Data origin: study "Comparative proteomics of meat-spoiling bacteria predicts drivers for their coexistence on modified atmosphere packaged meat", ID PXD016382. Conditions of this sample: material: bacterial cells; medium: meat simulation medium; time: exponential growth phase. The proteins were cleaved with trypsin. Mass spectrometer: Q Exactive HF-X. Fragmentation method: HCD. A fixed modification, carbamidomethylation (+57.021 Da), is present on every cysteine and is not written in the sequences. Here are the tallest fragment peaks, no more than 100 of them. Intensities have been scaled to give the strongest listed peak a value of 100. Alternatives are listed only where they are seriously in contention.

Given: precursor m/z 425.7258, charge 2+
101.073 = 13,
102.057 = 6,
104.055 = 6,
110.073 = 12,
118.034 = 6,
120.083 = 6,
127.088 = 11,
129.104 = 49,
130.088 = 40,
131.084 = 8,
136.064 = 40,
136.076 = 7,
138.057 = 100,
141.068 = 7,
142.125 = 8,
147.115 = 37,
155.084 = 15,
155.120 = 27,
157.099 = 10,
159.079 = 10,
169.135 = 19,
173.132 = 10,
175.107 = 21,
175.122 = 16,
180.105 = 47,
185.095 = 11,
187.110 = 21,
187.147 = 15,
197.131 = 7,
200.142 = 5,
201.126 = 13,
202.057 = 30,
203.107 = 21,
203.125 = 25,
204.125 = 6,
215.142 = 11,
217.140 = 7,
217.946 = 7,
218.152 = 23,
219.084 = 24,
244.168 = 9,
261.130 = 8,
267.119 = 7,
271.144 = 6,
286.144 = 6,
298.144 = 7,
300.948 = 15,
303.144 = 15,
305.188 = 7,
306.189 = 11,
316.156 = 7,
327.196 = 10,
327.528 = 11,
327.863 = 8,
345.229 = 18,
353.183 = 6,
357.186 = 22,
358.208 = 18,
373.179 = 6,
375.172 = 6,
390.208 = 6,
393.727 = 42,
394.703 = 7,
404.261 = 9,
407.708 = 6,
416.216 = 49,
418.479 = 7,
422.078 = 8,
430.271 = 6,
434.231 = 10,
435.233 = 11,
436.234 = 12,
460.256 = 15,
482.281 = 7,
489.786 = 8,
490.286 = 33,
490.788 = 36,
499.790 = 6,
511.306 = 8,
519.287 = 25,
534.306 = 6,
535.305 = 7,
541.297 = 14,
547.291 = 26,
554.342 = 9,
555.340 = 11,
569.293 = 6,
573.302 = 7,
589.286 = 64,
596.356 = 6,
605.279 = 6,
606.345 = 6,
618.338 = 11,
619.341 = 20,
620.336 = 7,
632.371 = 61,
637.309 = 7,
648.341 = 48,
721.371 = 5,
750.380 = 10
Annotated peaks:
147.115 → y1
218.152 → y2
404.261 → y4
519.287 → y5
632.371 → y6
390.208 → y7++
219.084 → b2
129.104 → y1-H2O
130.088 → y1-NH3
200.142 → y2-H2O
201.126 → y2-NH3
358.208 → y7-CH4SO++
155.084 → b2-CH4SO
393.727 → p-CH4SO++
104.055 → M immonium
Suggested sequence: AM[+15.9949]LDSVAK, 90%
Modified residues: oxidation on M2
Chemical formula: C35H63N9O13S
Matched intensity: 23%
Bond coverage: 6 of 7
Source protein: dTDP-4-dehydrorhamnose reductase (rfbD, A0A2R7ZYF1)
Location: 273-280
Measured neutral mass: 849.437 Da